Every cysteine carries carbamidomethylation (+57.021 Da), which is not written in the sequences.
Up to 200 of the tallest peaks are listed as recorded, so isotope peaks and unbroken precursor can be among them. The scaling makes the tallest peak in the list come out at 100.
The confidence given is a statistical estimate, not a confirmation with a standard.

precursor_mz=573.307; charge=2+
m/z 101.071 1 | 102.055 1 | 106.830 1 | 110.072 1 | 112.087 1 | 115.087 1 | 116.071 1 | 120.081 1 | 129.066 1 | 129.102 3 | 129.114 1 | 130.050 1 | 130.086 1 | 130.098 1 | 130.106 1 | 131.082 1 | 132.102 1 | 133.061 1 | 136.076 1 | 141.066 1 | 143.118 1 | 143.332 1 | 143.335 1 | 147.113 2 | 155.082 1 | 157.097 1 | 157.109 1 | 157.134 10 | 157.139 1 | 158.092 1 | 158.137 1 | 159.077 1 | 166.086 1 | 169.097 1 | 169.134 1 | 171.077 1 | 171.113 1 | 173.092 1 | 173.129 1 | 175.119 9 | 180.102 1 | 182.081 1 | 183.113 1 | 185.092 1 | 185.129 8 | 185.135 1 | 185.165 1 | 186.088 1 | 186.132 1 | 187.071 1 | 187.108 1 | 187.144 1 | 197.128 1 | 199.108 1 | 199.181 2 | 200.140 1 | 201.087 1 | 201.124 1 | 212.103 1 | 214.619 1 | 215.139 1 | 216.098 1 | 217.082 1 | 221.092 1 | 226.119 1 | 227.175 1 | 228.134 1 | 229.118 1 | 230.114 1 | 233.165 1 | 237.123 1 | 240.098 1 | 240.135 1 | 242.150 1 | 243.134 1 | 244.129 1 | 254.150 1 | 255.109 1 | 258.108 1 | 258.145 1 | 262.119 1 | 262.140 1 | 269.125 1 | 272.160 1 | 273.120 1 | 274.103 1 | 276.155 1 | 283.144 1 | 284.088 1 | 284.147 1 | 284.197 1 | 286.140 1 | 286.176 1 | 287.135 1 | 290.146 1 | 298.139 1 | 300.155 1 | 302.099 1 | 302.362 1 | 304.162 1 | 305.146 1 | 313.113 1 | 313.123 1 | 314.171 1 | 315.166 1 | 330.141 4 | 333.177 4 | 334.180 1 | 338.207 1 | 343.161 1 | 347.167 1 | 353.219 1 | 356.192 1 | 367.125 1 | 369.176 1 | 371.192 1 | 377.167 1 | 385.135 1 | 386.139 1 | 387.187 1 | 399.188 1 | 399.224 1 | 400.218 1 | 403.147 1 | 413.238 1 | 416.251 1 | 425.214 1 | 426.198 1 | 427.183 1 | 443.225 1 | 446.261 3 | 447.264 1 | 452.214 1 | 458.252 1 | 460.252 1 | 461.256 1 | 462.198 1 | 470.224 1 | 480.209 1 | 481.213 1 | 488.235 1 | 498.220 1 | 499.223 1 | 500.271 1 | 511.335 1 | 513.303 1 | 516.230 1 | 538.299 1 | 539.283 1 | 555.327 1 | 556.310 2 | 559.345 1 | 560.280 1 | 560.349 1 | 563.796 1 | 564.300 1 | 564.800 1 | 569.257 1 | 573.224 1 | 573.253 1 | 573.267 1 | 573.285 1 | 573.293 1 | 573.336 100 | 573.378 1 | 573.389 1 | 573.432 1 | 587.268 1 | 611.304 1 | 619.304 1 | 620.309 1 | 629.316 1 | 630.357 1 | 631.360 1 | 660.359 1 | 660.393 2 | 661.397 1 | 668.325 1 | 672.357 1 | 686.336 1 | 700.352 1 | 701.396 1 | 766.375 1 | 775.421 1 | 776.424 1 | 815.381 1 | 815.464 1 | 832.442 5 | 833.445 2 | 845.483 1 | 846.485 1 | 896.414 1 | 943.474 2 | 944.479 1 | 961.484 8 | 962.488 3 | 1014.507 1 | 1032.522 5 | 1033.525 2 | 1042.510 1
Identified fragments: 147.113 [y1 +K], 276.155 [y2 +E], 333.177 [y3 +G], 446.261 [y4 +I], 559.345 [y5 +L], 660.393 [y6 +T], 775.421 [y7 +D], 832.442 [y8 +G], 961.484 [y9 +E], 1032.522 [y10 +A], 185.129 [b2 +LA], 314.171 [b3 +E], 371.192 [b4 +G], 587.268 [b6 +DT], 700.352 [b7 +L], 129.102 [y1-H2O], 130.086 [y1-NH3], 258.145 [y2-H2O], 315.166 [y3-H2O], 943.474 [y9-H2O], 1014.507 [y10-H2O], 569.257 [b6-H2O], 157.134 [a2], 286.176 [a3], 672.357 [a7], 564.300 [parent-H2O++], 143.118 [internal-IG-CO], 159.077 [internal-EG-CO], 171.113 [internal-IG], 173.092 [internal-AE-CO], 187.071 [internal-EG], 187.144 [internal-TL-CO], 197.128 [internal-TL-H2O], 199.181 [internal-LI-CO], 201.087 [internal-AE], 215.139 [internal-TL], 217.082 [internal-DT], 227.175 [internal-LI], 240.098 [internal-AEG-H2O], 258.108 [internal-AEG], 274.103 [internal-GDT], 284.088 [internal-EGD-H2O], 284.197 [internal-LIG], 300.155 [internal-IGE], 302.099 [internal-EGD], 387.187 [internal-GDTL], 403.147 [internal-EGDT], 413.238 [internal-LIGE], 102.055 [Imm-E], 158.137 [a2 isotope], 334.180 [y3 isotope], 447.264 [y4 isotope], 560.349 [y5 isotope], 564.800 [parent-H2O++ isotope], 661.397 [y6 isotope], 776.424 [y7 isotope], 833.445 [y8 isotope], 944.479 [y9-H2O isotope], 962.488 [y9 isotope], 1033.525 [y10 isotope]
Potential peptides:
  LAEGDTLIGEK | confident
PTMs: none
Calculated monoisotopic mass: 1144.5976 Da
Share of listed intensity explained: 33%
Source protein: Fe(2+) transporter FeoB (feoB, Q8GNS3)
Species: Legionella pneumophila
Stretches of unproven order: none

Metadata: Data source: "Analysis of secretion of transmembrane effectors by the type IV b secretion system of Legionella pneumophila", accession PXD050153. Species of origin: Legionella pneumophila. Protease for the digest: trypsin. Precursors were fragmented using HCD; instrument: Q Exactive.